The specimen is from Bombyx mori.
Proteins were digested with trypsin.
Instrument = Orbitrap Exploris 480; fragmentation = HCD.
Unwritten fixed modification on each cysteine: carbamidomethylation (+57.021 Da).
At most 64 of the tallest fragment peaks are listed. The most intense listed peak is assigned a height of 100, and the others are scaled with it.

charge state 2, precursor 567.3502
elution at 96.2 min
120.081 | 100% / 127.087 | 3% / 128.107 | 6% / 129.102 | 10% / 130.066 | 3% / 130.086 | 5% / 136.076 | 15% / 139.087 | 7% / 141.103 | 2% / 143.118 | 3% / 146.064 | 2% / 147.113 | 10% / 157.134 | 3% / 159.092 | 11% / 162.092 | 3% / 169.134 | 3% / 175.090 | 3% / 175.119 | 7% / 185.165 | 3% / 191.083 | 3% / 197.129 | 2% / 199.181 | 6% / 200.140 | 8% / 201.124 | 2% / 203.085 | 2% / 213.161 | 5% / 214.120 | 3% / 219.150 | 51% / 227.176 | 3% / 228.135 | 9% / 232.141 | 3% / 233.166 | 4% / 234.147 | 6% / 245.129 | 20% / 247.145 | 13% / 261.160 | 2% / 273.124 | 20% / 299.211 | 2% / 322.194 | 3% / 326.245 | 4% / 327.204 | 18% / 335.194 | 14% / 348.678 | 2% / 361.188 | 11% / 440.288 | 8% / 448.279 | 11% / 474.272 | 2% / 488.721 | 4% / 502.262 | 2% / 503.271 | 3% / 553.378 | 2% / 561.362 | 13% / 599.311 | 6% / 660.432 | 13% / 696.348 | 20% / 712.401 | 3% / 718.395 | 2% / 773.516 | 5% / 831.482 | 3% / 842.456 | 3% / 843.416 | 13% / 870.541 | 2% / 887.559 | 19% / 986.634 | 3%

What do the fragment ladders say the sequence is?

Precursor: m/z 567.3502; charge: 2+; neutral mass: 1132.686 Da.

y series read C-terminus first; origin at water plus a proton (19.018):
y1 147.113: +128.095 = K
y2 234.147: +87.034 = S
y3 335.194: +101.047 = T
y4 448.279: +113.085 = L/I
y5 561.362: +113.083 = L/I
y6 660.432: +99.070 = V
y7 773.516: +113.084 = L/I
y8 887.559: +114.043 = N
y9 986.634: +99.075 = V
Step from the last y ion to MH+: 147.06 = F

From the N-terminus, the b series, with one proton (1.007) as its origin:
b2 247.145: +246.138 = a gap that may be F + V (this step gives no order)
b3 361.188: +114.043 = N
b4 474.272: +113.084 = L/I

Spectrum assigned to FVNLVIITSK (calc. 1132.686 Da). These steps cannot tell L from I.

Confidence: high
Assigned peaks: y1 (147.113) | y2 (234.147) | y3 (335.194) | y4 (448.279) | y5 (561.362) | y6 (660.432) | y7 (773.516) | y8 (887.559) | y9 (986.634) | b2 (247.145) | b3 (361.188) | b4 (474.272) | y1-H2O (129.102) | y1-NH3 (130.086) | y8-NH3 (870.541) | a2 (219.150) | internal LV-CO (185.165) | internal II-CO (199.181) | internal NL-CO (200.140) | internal LV (213.161) | internal VN (214.120) | internal II (227.176) | internal NL (228.135) | internal LVI (326.245) | internal VNL (327.204) | internal NLVI (440.288) | immonium F (120.081)